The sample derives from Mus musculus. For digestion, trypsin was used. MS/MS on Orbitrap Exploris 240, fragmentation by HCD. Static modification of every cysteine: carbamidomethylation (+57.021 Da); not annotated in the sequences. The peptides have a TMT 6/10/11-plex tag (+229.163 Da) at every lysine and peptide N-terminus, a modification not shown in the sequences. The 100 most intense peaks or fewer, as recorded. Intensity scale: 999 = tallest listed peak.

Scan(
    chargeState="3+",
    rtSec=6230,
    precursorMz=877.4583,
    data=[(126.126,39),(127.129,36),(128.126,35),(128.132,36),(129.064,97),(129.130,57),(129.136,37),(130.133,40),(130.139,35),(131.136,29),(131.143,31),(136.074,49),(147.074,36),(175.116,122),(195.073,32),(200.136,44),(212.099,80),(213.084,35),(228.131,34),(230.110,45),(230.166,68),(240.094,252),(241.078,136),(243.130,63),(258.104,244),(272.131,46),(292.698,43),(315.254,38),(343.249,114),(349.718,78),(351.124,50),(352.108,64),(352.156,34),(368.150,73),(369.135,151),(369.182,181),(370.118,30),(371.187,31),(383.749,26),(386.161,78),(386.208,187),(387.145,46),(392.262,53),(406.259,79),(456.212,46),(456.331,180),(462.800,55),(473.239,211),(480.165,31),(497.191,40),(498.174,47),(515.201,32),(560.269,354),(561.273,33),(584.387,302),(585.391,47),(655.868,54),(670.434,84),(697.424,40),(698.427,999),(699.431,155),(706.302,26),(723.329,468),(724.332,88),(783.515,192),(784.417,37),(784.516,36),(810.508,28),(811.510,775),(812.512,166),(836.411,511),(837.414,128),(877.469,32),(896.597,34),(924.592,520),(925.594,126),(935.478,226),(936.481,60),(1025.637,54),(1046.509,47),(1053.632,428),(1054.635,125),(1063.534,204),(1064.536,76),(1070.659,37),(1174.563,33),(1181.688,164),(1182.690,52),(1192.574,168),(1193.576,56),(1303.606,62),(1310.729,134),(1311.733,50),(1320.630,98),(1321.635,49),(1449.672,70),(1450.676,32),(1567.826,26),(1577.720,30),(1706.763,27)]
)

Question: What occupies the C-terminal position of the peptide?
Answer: The residue is arginine (R).

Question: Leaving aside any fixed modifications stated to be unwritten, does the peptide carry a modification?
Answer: None to report.

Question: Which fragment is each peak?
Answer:
175.12: y1 +R
386.21: y3 +PN
473.24: y4 +S
560.27: y5 +S
723.33: y6 +Y
836.41: y7 +L
935.48: y8 +V
1063.53: y9 +Q
1192.57: y10 +E
1320.63: y11 +Q
1449.67: y12 +E
1577.72: y13 +Q
1706.76: y14 +E
343.25: b1 +L
456.33: b2 +L
584.39: b3 +Q
698.43: b4 +N
811.51: b5 +I
924.59: b6 +L
1053.63: b7 +E
1181.69: b8 +Q
1310.73: b9 +E
1567.83: b11 +QE
272.13: y2-NH3
369.18: y3-NH3
456.21: y4-NH3
706.30: y6-NH3
1046.51: y9-NH3
1174.56: y10-H2O
1303.61: y11-NH3
315.25: a1
670.43: a4
783.52: a5
896.60: a6
1025.64: a7
200.14: int. NI-CO
212.10: int. PN
228.13: int. NI
230.11: int. EQ-CO
240.09: int. EQ-H2O
243.13: int. LE
258.10: int. EQ
368.15: int. QEQ-H2O
369.14: int. EQE-H2O
371.19: int. LEQ
386.16: int. QEQ
387.15: int. EQE
515.20: int. EQEQ
136.07: immonium Y
230.17: tag ion
126.13: reporter ion
127.13: reporter ion
128.13: reporter ion
128.13: reporter ion
129.13: reporter ion
129.14: reporter ion
130.13: reporter ion
130.14: reporter ion
131.14: reporter ion
131.14: reporter ion
561.27: y5 isotope
585.39: b3 isotope
699.43: b4 isotope
724.33: y6 isotope
784.52: a5 isotope
812.51: b5 isotope
837.41: y7 isotope
925.59: b6 isotope
936.48: y8 isotope
1054.64: b7 isotope
1064.54: y9 isotope
1182.69: b8 isotope
1193.58: y10 isotope
1311.73: b9 isotope
1321.64: y11 isotope
1450.68: y12 isotope

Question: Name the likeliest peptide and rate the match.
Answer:
1. LLQNILEQEQEQVLYSSPNR	99%